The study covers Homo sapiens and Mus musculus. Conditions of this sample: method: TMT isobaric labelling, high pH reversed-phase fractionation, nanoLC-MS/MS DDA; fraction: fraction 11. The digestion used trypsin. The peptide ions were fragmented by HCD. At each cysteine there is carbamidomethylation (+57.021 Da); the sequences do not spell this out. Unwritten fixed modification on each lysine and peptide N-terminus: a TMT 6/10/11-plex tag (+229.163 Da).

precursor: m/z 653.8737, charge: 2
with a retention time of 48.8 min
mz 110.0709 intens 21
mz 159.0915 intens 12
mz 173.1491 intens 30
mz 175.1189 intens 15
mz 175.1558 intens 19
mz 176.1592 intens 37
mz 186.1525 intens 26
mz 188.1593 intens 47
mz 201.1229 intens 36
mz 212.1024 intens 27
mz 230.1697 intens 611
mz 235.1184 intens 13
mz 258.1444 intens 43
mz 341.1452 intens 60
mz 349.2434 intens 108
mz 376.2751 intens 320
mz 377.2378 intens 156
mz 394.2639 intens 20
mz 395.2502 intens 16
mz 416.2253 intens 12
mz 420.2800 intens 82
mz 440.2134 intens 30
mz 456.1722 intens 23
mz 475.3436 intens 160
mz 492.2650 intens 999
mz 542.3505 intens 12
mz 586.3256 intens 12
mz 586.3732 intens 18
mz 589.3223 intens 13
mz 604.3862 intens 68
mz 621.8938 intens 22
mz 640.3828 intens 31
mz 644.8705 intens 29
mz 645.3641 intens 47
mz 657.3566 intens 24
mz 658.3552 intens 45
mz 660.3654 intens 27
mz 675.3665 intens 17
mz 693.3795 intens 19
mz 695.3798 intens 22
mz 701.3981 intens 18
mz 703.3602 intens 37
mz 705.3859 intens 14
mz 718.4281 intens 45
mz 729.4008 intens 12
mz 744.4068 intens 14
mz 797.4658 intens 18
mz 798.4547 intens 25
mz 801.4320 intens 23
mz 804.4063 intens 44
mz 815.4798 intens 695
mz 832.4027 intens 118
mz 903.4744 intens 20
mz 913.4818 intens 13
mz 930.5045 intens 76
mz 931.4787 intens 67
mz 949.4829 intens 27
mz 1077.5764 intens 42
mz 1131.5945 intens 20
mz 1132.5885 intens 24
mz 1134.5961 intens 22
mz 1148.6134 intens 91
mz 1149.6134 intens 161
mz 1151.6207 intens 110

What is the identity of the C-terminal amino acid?
Lysine (K).

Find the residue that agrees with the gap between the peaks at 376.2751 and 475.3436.
The interval measures 99.0685 and matches valine (V), residue mass 99.0684.

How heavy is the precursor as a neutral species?
The neutral mass is 1305.733 Da, from (m/z − 1.00728) × 2.

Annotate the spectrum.
y1 at 376.2751 | y2 at 475.3436 | y3 at 604.3862 | y4 at 718.4281 | y5 at 815.4798 | y6 at 930.5045 | b1 at 377.2378 | b2 at 492.2650 | b3 at 589.3223 | b4 at 703.3602 | b5 at 832.4027 | b6 at 931.4787 | y3-H2O at 586.3732 | y4-NH3 at 701.3981 | y5-H2O at 797.4658 | y5-NH3 at 798.4547 | y6-NH3 at 913.4818 | a1 at 349.2434 | a4 at 675.3665 | a5 at 804.4063 | a6 at 903.4744 | parent-H2O++ at 644.8705 | parent-NH3++ at 645.3641 | internal-PN at 212.1024 | internal-PNE at 341.1452 | internal-PNEV at 440.2134 | internal-DPNE at 456.1722 | cleaved tag at 230.1697

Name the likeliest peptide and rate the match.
{"FDPNEVK": "99%"}

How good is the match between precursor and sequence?
m/z (calc) = 653.8740; error = -0.5 ppm.